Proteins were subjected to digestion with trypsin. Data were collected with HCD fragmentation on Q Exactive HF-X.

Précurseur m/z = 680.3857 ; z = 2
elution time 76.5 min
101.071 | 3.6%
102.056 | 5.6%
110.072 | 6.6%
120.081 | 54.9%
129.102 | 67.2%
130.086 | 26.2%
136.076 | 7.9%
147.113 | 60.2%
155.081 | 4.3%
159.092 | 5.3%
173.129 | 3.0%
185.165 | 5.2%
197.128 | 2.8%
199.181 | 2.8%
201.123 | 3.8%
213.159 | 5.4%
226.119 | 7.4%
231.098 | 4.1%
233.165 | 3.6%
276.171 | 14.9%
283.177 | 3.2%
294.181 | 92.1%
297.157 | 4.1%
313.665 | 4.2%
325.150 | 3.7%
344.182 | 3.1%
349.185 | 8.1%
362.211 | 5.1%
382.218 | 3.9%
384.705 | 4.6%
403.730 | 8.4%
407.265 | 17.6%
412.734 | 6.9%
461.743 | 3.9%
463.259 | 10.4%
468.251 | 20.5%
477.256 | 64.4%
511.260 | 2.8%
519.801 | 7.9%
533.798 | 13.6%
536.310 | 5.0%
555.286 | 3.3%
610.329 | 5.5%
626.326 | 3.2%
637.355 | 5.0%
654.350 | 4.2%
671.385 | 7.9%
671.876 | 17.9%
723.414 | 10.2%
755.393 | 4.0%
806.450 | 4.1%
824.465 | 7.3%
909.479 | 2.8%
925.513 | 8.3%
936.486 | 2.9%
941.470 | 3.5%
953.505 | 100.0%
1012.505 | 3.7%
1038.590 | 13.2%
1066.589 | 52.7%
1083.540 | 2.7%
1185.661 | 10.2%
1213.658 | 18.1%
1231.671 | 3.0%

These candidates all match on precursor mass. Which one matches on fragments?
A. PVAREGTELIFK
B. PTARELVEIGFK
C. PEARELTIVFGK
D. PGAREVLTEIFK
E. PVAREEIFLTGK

D, sequence PGAREVLTEIFK. Per candidate, the matched b and y ions number 11 for A, 6 for B, 2 for C, 19 for D and 4 for E.

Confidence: almost certain
Peak labels:
* 102.056 = Imm-E
* 120.081 = Imm-F
* 129.102 = y(1)-H2O
* 130.086 = y(1)-NH3
* 147.113 = y(1)
* 155.081 = b(2)
* 185.165 = internal VL-CO
* 213.159 = internal VL
* 226.119 = b(3)
* 231.098 = internal TE
* 276.171 = y(2)-H2O
* 294.181 = y(2)
* 297.157 = b(6)-NH3++
* 344.182 = internal LTE
* 362.211 = b(7)++
* 382.218 = b(4)
* 403.730 = b(8)-H2O++
* 407.265 = y(3)
* 412.734 = b(8)++
* 468.251 = b(9)-H2O++
* 477.256 = b(9)++
* 511.260 = b(5)
* 533.798 = b(10)++
* 536.310 = y(4)
* 610.329 = b(6)
* 637.355 = y(5)
* 671.385 = p-H2O++
* 671.876 = p-NH3++
* 723.414 = b(7)
* 806.450 = b(8)-H2O
* 824.465 = b(8)
* 925.513 = a(9)
* 936.486 = b(9)-NH3
* 953.505 = b(9)
* 1038.590 = a(10)
* 1066.589 = b(10)
* 1185.661 = a(11)
* 1213.658 = b(11)